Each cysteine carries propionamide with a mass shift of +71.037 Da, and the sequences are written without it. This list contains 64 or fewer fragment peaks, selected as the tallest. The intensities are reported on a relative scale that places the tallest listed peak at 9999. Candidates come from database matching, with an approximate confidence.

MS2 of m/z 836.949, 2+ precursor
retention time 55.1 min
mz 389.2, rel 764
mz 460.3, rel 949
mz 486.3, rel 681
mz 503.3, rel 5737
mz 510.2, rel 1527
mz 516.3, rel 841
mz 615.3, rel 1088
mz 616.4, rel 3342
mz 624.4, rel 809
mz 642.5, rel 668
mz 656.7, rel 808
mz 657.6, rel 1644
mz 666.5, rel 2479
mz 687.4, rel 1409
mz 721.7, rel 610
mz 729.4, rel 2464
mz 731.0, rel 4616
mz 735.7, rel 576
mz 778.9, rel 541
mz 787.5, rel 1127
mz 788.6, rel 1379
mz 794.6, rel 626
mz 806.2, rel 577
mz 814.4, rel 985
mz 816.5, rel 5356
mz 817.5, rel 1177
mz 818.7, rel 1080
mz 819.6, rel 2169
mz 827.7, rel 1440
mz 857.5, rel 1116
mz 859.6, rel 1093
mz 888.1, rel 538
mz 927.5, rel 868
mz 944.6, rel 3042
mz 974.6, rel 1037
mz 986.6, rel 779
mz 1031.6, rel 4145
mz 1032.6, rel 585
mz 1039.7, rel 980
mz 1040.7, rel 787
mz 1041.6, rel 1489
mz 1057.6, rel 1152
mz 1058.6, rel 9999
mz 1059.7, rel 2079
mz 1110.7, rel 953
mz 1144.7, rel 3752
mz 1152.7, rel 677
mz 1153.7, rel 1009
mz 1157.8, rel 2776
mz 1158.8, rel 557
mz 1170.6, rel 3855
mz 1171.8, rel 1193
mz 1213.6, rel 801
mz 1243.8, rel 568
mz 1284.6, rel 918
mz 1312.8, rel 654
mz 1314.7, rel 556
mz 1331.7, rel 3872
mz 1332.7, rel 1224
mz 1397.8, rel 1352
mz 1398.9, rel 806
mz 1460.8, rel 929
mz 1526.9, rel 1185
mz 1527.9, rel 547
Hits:
  VLECVNQSLINLEK (prob. 99%)
Calculated mass: 1671.8866 Da; Share of listed intensity explained: 69%; Precursor neutral mass: 1671.883 Da; Order not shown by the fragments: S8-L9
Peak labels: y3 at 389.2; y4-NH3 at 486.3; y4 at 503.3; b4 at 516.3; b5 at 615.3; y5 at 616.4; y11-H2O 2+ at 657.6; y11 2+ at 666.5; b6 or y6 at 729.4; y12 2+ at 731.0; y13 2+ at 787.5; y7 at 816.5; y7 isotope at 817.5; b7 at 857.5; y8-NH3 or b8-NH3 at 927.5; y8 at 944.6; y9-NH3 at 1041.6; b9 at 1057.6; y9 at 1058.6; y9 isotope at 1059.7; b10-H2O at 1152.7; b10-NH3 at 1153.7; y10 at 1157.8; y10 isotope at 1158.8; b10 at 1170.6; b10 isotope at 1171.8; b11 at 1284.6; y11-NH3 at 1314.7; y11 at 1331.7; y11 isotope at 1332.7; b12 at 1397.8; b12 isotope at 1398.9; y12 at 1460.8; b13 at 1526.9; b13 isotope at 1527.9

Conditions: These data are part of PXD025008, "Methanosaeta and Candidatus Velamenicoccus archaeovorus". The sample: run type: fraction series; organism: Methanosaeta and Candidatus Velamenicoccus archaeovorus (enrichment culture); material: cells; medium: methanogenic medium with limonene as carbon source; extract: 10 000 S pellet (10kS cells); fraction: gel slice 10. Proteins were digested with trypsin. Instrument used: LTQ Orbitrap Velos. Fragmentation used: CID. Fragment tolerance: 0.5 m/z.